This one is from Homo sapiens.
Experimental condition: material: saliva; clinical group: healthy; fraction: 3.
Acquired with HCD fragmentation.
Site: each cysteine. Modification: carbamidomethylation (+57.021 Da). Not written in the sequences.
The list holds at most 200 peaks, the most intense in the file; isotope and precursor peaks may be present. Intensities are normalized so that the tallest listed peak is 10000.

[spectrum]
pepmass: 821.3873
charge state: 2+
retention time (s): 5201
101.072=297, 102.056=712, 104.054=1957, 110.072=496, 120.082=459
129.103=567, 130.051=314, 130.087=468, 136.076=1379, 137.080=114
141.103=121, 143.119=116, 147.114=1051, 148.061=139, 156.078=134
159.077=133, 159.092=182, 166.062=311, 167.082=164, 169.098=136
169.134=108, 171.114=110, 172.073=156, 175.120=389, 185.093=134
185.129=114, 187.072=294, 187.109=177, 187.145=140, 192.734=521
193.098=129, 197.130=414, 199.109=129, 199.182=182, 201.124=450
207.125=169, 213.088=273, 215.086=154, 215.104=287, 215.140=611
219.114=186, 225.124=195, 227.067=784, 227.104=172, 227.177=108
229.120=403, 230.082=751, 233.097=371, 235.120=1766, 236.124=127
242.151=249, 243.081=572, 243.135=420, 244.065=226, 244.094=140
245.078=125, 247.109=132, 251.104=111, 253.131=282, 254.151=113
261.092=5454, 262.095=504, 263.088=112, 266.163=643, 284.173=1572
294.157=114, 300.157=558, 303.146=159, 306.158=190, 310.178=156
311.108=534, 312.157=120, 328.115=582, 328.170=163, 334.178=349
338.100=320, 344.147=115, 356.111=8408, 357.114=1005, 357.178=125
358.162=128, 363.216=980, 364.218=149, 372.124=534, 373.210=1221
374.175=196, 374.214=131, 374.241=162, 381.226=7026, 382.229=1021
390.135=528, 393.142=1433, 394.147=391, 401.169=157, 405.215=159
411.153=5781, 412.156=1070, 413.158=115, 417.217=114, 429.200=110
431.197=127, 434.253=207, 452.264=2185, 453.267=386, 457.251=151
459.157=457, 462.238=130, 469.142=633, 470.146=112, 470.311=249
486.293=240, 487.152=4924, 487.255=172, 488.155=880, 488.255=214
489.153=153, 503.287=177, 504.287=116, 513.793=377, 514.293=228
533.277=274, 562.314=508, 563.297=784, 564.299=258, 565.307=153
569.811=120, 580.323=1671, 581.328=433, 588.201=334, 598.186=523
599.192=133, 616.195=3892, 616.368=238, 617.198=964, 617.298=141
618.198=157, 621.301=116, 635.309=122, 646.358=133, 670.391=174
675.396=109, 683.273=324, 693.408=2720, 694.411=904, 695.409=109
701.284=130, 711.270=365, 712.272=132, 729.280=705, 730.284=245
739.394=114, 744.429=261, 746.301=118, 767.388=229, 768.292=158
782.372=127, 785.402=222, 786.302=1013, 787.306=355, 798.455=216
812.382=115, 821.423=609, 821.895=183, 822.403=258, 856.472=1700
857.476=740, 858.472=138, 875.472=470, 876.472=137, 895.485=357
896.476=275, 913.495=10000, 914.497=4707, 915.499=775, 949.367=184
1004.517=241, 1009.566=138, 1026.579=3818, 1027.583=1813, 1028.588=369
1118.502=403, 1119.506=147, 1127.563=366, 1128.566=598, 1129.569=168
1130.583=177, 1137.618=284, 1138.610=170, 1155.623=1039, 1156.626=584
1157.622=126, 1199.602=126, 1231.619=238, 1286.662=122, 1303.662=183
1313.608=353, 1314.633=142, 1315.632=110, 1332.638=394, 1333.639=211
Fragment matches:
* 147.114 = y1
* 284.173 = y2
* 381.226 = y3
* 452.264 = y4
* 580.323 = y5
* 693.408 = y6
* 856.472 = y7
* 913.495 = y8
* 457.251 = y8++
* 1026.579 = y9
* 513.793 = y9++
* 1155.623 = y10
* 1286.662 = y11
* 227.067 = b2
* 356.111 = b3
* 487.152 = b4
* 616.195 = b5
* 729.280 = b6
* 786.302 = b7
* 949.367 = b8
* 129.103 = y1-H2O
* 130.087 = y1-NH3
* 266.163 = y2-H2O
* 363.216 = y3-H2O
* 434.253 = y4-H2O
* 563.297 = y5-NH3
* 896.476 = y8-NH3
* 1137.618 = y10-H2O
* 338.100 = b3-H2O
* 469.142 = b4-H2O
* 598.186 = b5-H2O
* 711.270 = b6-H2O
* 768.292 = b7-H2O
* 328.115 = a3
* 459.157 = a4
* 588.201 = a5
* 701.284 = a6
* 812.382 = prec-H2O++
* 141.103 = int AP-CO
* 143.119 = int IG-CO
* 169.098 = int AP
* 171.114 = int IG
* 207.125 = int PH-CO
* 215.140 = int EI-CO
* 225.124 = int EI-H2O
* 233.097 = int EM-CO
* 235.120 = int PH
* 242.151 = int IQ
* 243.081 = int EM-H2O
* 243.135 = int EI
* 245.078 = int DE
* 261.092 = int EM
* 300.157 = int EIG
* 306.158 = int APH
* 334.178 = int IGY
* 372.124 = int EME-H2O
* 374.175 = int MEI
* 390.135 = int EME
* 405.215 = int YIQ
* 431.197 = int MEIG
* 462.238 = int GYIQ
* 101.072 = immonium Q
* 102.056 = immonium E
* 104.054 = immonium M
* 110.072 = immonium H
* 136.076 = immonium Y
* 137.080 = immonium Y isotope
* 236.124 = int PH isotope
* 262.095 = int EM isotope
* 357.114 = b3 isotope
* 364.218 = y3-H2O isotope
* 382.229 = y3 isotope
* 453.267 = y4 isotope
* 470.146 = b4-H2O isotope
* 488.155 = b4 isotope
* 514.293 = y9++ isotope
* 564.299 = y5-NH3 isotope
* 565.307 = y5-NH3 2nd isotope
* 581.328 = y5 isotope
* 599.192 = b5-H2O isotope
* 617.198 = b5 isotope
* 618.198 = b5 2nd isotope
* 694.411 = y6 isotope
* 695.409 = y6 2nd isotope
* 712.272 = b6-H2O isotope
* 730.284 = b6 isotope
* 787.306 = b7 isotope
* 857.476 = y7 isotope
* 858.472 = y7 2nd isotope
* 914.497 = y8 isotope
* 915.499 = y8 2nd isotope
* 1027.583 = y9 isotope
* 1028.588 = y9 2nd isotope
* 1156.626 = y10 isotope
* 1157.622 = y10 2nd isotope
Ranking:
* (-17.03)-QDEMEIGYIQAPHK	confident, 99%
Mods: cyclisation to pyroglutamate on the N-terminus; Elemental formula: C72H108N18O24S; Precursor error: +5.8 ppm; Protein: Protein-arginine deiminase type-4 (PADI4, Q9UM07); Neutral mass: 1640.760 Da